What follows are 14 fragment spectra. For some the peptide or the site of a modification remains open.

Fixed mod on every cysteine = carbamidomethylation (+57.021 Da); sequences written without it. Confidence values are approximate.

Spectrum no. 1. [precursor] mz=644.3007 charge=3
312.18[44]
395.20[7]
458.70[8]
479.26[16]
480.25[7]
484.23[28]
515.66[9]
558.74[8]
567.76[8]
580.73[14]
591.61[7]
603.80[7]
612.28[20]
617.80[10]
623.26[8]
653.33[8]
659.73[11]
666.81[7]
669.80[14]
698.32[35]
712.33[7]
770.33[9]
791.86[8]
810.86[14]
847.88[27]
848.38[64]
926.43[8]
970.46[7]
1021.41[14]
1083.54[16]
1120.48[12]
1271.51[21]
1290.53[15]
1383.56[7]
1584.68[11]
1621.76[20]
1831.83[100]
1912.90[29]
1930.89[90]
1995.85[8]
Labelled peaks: no ion series assigned
Assignment: no confident match

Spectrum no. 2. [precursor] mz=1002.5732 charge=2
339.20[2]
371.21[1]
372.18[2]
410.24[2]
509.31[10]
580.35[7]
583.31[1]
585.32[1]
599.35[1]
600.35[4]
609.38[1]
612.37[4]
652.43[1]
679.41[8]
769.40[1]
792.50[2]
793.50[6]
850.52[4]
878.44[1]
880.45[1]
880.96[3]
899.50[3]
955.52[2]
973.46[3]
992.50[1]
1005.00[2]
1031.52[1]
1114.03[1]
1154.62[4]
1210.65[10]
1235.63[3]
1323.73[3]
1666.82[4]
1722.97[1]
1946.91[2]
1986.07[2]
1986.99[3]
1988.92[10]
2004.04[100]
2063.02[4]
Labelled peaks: no ion series assigned
Assignment: no peptide assigned

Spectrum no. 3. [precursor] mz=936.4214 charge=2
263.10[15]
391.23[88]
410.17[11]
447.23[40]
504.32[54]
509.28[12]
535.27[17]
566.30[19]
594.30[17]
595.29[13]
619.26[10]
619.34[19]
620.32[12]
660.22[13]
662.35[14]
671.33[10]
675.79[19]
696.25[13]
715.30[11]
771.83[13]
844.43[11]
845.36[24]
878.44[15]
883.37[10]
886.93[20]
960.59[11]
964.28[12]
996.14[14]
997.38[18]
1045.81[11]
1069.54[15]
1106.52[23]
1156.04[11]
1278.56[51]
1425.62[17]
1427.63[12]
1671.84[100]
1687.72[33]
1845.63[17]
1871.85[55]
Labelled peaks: no ion series assigned
Assignment: unidentified

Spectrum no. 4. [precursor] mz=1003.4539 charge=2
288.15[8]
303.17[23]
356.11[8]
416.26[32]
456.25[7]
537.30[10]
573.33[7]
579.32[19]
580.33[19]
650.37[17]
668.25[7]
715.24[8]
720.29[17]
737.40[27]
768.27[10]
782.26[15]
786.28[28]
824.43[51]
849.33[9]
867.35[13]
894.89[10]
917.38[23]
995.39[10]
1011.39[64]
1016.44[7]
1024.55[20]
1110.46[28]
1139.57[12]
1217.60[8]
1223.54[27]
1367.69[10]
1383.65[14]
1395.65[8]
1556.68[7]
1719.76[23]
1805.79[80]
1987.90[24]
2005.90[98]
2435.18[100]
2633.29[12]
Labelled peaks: no ion series assigned
Assignment: no peptide assigned

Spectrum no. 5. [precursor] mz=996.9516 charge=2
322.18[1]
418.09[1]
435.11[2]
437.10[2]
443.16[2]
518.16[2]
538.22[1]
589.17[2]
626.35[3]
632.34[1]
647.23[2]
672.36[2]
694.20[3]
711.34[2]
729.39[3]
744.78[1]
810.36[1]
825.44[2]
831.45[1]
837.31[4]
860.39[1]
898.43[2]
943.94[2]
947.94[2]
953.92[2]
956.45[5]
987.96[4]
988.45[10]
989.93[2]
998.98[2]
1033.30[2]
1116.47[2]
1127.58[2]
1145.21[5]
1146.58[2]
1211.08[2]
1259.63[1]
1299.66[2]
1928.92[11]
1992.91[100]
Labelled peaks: no ion series assigned
Assignment: none found

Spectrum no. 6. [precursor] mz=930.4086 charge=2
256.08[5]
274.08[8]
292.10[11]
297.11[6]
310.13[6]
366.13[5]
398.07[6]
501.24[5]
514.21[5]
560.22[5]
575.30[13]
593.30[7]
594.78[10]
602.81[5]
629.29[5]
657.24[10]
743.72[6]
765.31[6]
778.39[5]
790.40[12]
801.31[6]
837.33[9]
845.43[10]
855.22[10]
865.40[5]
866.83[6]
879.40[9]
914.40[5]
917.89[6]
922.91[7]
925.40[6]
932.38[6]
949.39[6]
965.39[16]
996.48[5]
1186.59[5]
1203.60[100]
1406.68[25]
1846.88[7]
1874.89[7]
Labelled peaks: no ion series assigned
Assignment: unidentified

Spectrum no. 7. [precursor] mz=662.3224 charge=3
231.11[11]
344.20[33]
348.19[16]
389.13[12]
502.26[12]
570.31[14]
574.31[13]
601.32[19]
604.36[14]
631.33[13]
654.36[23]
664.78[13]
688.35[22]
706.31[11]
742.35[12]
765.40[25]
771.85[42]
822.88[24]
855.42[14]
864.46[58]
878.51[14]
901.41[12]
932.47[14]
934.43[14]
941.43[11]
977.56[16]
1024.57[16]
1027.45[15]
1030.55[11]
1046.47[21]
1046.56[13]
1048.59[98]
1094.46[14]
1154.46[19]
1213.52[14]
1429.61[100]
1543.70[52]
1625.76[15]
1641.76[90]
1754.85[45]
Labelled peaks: y5 (601.32), y6 +S (688.35), y9 +SHD (1027.45), y11 +GE (1213.52), y12^2 +D (664.78), y13 +T (1429.61), y14^2 +I (771.85), y15 +V (1641.76), y16 +I (1754.85), b2 +VM (231.11), b3 +I (344.20), y13-H2O^2 (706.31), y17-H2O^2 (934.43), int(DGES) (389.13)
Assignment: VMIVITDGESHDSPDLEK
Confidence: 0.99
Modified residues: none | Calculated monoisotopic mass: 1983.9459 Da | Backbone bonds with an ion: 9 of 17 | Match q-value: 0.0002

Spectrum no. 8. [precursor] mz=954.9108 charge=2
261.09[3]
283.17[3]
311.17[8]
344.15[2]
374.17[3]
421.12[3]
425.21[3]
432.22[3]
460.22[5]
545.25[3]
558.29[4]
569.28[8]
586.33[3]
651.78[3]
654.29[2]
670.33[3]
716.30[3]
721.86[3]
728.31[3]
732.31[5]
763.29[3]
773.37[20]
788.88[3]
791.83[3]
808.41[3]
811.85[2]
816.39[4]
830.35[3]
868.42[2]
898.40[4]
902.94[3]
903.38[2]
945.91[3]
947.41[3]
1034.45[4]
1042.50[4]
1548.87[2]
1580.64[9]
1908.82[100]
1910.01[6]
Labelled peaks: y3 +EQR (432.22), y4 +H (569.28), y6 +GF (773.37), y12 (1580.64), b4 (460.22), y10-H2O^2 (651.78), y11-H2O^2 (716.30), b3-H2O (311.17), p-H2O^2 (945.91)
Assignment: NTIMECQVCGFHEQR
Confidence: 0.90
Modified residues: only the fixed ones | Calculated monoisotopic mass: 1907.8077 Da | Backbone bonds with an ion: 5 of 14 | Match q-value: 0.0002

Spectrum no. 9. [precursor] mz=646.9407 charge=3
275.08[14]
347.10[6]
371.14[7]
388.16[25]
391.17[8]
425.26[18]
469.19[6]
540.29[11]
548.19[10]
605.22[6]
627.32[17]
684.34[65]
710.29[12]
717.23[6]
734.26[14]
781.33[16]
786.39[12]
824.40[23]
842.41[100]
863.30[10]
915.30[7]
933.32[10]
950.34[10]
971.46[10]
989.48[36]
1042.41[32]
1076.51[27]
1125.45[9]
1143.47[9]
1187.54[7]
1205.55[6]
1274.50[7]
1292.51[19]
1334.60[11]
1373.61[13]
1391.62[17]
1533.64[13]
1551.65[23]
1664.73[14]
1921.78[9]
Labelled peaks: y3 +HLR (425.26), y4 +D (540.29), y5 +S (627.32), y6 +G (684.34), y8 +GT (842.41), y9 +F (989.48), y10 +S (1076.51), y11 +E (1205.55), y12 +E (1334.60), y13 +G (1391.62), y14 +C (1551.65), y15 +L (1664.73), b2 +CN (275.08), b3 +L (388.16), b4 +C (548.19), b5 +G (605.22), b6 +E (734.26), b7 +E (863.30), b8 +S (950.34), y8-H2O (824.40), y9-H2O (971.46), y11-H2O (1187.54), y13-H2O (1373.61), y14-H2O (1533.64), b3-NH3 (371.14), b6-NH3 (717.23), b8-NH3 (933.32), int(CGE) (347.10)
Assignment: CNLCGEESFGTGSDHLR
Confidence: 0.99
Modified residues: only the fixed ones | Calculated monoisotopic mass: 1937.7996 Da | Backbone bonds with an ion: 12 of 16 | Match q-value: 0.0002

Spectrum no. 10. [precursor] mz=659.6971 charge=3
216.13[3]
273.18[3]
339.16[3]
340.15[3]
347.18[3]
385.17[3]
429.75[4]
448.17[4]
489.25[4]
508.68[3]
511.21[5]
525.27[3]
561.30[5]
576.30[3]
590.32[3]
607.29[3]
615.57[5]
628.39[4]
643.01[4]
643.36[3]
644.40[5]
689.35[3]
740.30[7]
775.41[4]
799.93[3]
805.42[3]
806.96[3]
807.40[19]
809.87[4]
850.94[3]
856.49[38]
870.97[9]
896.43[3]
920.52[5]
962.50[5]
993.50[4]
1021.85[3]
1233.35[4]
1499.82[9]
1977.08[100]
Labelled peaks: no ion series assigned
Assignment: not identified

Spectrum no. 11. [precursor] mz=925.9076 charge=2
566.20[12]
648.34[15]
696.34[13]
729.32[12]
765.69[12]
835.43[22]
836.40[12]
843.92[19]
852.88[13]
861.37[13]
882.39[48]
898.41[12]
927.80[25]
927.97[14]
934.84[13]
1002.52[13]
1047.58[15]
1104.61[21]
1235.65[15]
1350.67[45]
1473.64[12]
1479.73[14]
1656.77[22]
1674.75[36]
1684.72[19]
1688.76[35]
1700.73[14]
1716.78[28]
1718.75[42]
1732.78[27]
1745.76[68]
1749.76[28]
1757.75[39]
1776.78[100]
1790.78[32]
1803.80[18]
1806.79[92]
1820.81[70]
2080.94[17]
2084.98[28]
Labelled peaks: no ion series assigned
Assignment: no peptide assigned

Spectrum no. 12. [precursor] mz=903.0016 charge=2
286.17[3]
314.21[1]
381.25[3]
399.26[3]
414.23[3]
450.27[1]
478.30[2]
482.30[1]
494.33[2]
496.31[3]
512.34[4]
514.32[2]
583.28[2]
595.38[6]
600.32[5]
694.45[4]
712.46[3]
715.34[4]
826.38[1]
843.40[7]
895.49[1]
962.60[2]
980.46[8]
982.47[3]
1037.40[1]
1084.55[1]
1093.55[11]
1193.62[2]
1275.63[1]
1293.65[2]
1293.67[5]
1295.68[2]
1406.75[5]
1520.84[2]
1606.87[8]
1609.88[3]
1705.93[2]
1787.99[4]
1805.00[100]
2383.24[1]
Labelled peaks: no ion series assigned
Assignment: no peptide assigned

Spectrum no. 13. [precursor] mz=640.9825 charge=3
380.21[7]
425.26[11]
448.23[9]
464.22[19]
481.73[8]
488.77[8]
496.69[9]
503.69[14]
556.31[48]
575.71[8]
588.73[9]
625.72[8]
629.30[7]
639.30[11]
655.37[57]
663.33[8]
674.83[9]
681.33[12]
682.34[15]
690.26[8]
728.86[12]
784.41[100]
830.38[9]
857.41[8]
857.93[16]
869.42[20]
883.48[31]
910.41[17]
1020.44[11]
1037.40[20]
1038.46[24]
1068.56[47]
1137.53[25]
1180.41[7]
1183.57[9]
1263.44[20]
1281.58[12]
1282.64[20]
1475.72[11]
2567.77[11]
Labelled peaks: no ion series assigned
Assignment: none found

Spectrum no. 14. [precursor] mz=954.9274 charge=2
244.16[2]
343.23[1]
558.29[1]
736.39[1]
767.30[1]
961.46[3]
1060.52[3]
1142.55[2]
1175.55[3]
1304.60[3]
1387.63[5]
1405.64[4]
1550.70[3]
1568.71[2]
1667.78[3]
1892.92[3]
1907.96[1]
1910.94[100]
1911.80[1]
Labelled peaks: no ion series assigned
Assignment: unassigned

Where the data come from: Sample: Homo sapiens. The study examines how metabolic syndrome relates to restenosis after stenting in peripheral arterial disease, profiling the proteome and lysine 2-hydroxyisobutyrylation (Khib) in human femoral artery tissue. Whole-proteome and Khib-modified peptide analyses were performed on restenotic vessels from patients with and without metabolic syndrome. The protease used was trypsin. The instrument was timsTOF Pro. Peaks come from MaxQuant's processed lists, in which most multiply charged fragments are given as 1+.